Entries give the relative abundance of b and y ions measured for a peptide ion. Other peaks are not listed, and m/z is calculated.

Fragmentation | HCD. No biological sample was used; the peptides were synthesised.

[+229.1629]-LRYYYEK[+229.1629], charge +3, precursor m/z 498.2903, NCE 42
250.18:27 [b(2)(2+)];253.16:5 [y(2)(2+)];331.71:5 [b(3)(2+)];343.25:18 [b(1)];376.28:100 [y(1)];413.24:5 [b(4)(2+)];494.78:4 [b(5)(2+)];499.36:4 [b(2)];
505.32:62 [y(2)];559.30:11 [b(6)(2+)];668.38:82 [y(3)];825.48:5 [b(4)];831.45:15 [y(4)];994.51:5 [y(5)]

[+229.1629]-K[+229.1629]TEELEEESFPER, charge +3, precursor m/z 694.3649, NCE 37
175.12:85 [y(1)];294.22:11 [b(1)(2+)];304.16:4 [y(2)];344.74:11 [b(2)(2+)];401.21:38 [y(3)];409.26:50 [b(3)(2+)];473.78:100 [b(4)(2+)];530.33:43 [b(5)(2+)];
548.28:15 [y(4)];587.43:6 [b(1)];594.85:88 [b(6)(2+)];635.31:55 [y(5)];659.37:76 [b(7)(2+)];688.48:2 [b(2)];723.89:89 [b(8)(2+)];764.36:36 [y(6)];
767.41:77 [b(9)(2+)];817.52:4 [b(3)];840.94:12 [b(10)(2+)];893.40:41 [y(7)];946.56:11 [b(4)];953.99:28 [b(12)(2+)];1022.44:37 [y(8)];1059.65:6 [b(5)];
1135.53:25 [y(9)];1188.69:6 [b(6)];1264.57:17 [y(10)];1317.73:3 [b(7)];1393.61:9 [y(11)];1446.77:3 [b(8)];1494.66:18 [y(12)];1533.80:3 [b(9)]

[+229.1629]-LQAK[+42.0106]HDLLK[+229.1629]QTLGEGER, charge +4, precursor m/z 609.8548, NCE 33
175.12:17 [y(1)];343.25:5 [b(1)];356.73:4 [b(4)(2+)];361.18:13 [y(3)];425.26:32 [b(5)(2+)];471.31:7 [b(2)];482.77:100 [b(6)(2+)];490.23:2 [y(4)];
516.66:31 [b(9)(3+)];539.32:36 [b(7)(2+)];542.35:15 [b(3)];547.25:18 [y(5)];575.65:40 [y(13)(3+)];593.03:14 [b(11)(3+)];595.86:23 [b(8)(2+)];623.85:50 [y(9)(2+)];
630.72:9 [b(12)(3+)];632.36:3 [y(14)(3+)];649.73:4 [b(13)(3+)];660.33:13 [y(6)];680.39:46 [y(10)(2+)];692.75:10 [b(14)(3+)];711.75:3 [b(15)(3+)];712.46:49 [b(4)];
736.94:61 [y(11)(2+)];754.77:12 [b(16)(3+)];774.49:4 [b(9)(2+)];794.45:91 [y(12)(2+)];838.52:3 [b(10)(2+)];862.98:48 [y(13)(2+)];889.44:11 [y(8)]

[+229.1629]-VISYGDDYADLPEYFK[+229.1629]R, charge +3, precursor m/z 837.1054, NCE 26
175.12:3 [y(1)];329.24:12 [b(1)];421.76:10 [y(4)(2+)];442.32:8 [b(2)];529.35:4 [b(3)];534.81:12 [y(6)(2+)];591.35:100 [y(7)(2+)];648.86:2 [y(8)(2+)];
692.42:3 [b(4)];749.44:1 [b(5)];765.91:20 [y(10)(2+)];823.42:15 [y(11)(2+)];864.47:7 [b(6)];909.45:4 [y(13)(2+)];979.49:12 [b(7)];990.98:2 [y(14)(2+)];
1034.50:7 [y(15)(2+)];1068.60:8 [y(6)];1091.04:10 [y(16)(2+)];1168.10:3 [b(16)(2+)];1328.62:21 [b(10)];1441.70:2 [b(11)]

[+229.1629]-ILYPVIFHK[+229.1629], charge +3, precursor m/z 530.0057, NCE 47
257.17:32 [y(2)(2+)];330.71:3 [y(3)(2+)];343.25:60 [b(1)];376.28:72 [y(1)];456.34:100 [b(2)];513.33:30 [y(2)];619.40:88 [b(3)];660.40:12 [y(3)];
716.45:5 [b(4)];773.49:2 [y(4)];815.52:8 [b(5)]

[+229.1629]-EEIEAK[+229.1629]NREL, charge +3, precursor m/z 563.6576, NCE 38
359.21:25 [b(1)];480.30:92 [y(6)(2+)];488.26:83 [b(2)];531.29:8 [y(4)];544.82:25 [y(7)(2+)];579.84:75 [b(6)(2+)];601.34:83 [b(3)];636.86:42 [b(7)(2+)];
665.88:42 [y(9)(2+)];730.38:100 [b(4)]

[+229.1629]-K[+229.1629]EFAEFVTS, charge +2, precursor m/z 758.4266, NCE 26
207.10:6 [y(2)];467.79:3 [b(4)(2+)];532.31:26 [b(5)(2+)];587.43:1 [b(1)];605.85:69 [b(6)(2+)];655.38:100 [b(7)(2+)];705.91:45 [b(8)(2+)];716.47:1 [b(2)];
934.58:1 [b(4)];1063.62:3 [b(5)];1210.69:4 [b(6)];1309.76:3 [b(7)]

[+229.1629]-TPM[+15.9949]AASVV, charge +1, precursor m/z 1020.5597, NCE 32
331.22:100 [b(1)];428.27:1 [b(2)];575.31:12 [b(3)];646.34:14 [b(4)];690.35:26 [y(7)];717.38:23 [b(5)];804.41:22 [b(6)];903.48:17 [b(7)]

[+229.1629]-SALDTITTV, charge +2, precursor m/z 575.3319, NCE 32
118.09:5 [y(1)];219.13:44 [y(2)];320.18:8 [y(3)];388.24:5 [b(2)];501.32:12 [b(3)];534.31:3 [y(5)];616.35:46 [b(4)];717.40:100 [b(5)];
830.48:55 [b(6)];931.53:20 [b(7)]

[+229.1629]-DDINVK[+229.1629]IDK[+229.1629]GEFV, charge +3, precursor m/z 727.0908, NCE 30
345.20:15 [b(1)];460.22:39 [b(2)];572.34:20 [b(6)(2+)];573.31:6 [b(3)];628.88:16 [b(7)(2+)];686.40:100 [b(8)(2+)];697.43:12 [y(8)(2+)];746.96:7 [y(9)(2+)];
786.42:7 [b(5)];803.98:5 [y(10)(2+)];808.48:44 [y(5)];860.52:41 [y(11)(2+)];918.04:13 [y(12)(2+)];923.50:10 [y(6)];1036.59:7 [y(7)]

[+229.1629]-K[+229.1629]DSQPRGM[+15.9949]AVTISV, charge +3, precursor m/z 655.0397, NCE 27
118.09:13 [y(1)];205.12:94 [y(2)];294.22:3 [b(1)(2+)];318.20:11 [y(3)];351.73:30 [b(2)(2+)];419.25:3 [y(4)];459.28:6 [b(4)(2+)];585.85:3 [b(6)(2+)];
702.46:3 [b(2)];723.40:6 [b(9)(2+)];772.93:40 [b(10)(2+)];823.46:100 [b(11)(2+)];880.00:93 [b(12)(2+)];923.52:19 [b(13)(2+)];1261.66:3 [y(12)]

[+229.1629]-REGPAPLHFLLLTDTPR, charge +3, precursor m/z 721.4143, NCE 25
175.12:7 [y(1)];272.17:5 [y(2)];370.72:5 [b(5)(2+)];373.22:57 [y(3)];419.24:5 [b(6)(2+)];475.78:14 [b(7)(2+)];488.25:7 [y(4)];544.31:69 [b(8)(2+)];
589.29:21 [y(5)];606.84:14 [y(10)(2+)];617.85:50 [b(9)(2+)];674.39:60 [b(10)(2+)];702.38:36 [y(6)];711.91:14 [y(12)(2+)];730.93:48 [b(11)(2+)];740.43:10 [b(5)];
787.47:33 [b(12)(2+)];795.95:5 [y(14)(2+)];815.46:31 [y(7)];824.46:7 [y(15)(2+)];838.00:10 [b(13)(2+)];895.51:100 [b(14)(2+)];928.55:33 [y(8)];946.04:10 [b(15)(2+)];
950.56:14 [b(7)];994.56:5 [b(16)(2+)];1075.61:33 [y(9)]

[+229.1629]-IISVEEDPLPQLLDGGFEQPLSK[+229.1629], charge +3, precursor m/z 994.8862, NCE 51
337.23:1 [y(4)(2+)];343.25:100 [b(1)];376.28:24 [y(1)];456.34:60 [b(2)];463.31:36 [y(2)];543.37:78 [b(3)];576.39:11 [y(3)];642.44:29 [b(4)];
673.44:31 [y(4)];771.48:30 [b(5)];900.52:9 [b(6)];1015.55:33 [b(7)];1112.60:3 [b(8)]

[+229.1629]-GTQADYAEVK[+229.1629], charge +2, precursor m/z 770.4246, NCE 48
287.19:58 [b(1)];376.28:70 [y(1)];388.24:56 [b(2)];475.34:29 [y(2)];516.30:51 [b(3)];587.34:17 [b(4)];604.39:11 [y(3)];675.42:7 [y(4)];
702.36:100 [b(5)];865.43:18 [b(6)];936.46:11 [b(7)];1065.51:5 [b(8)]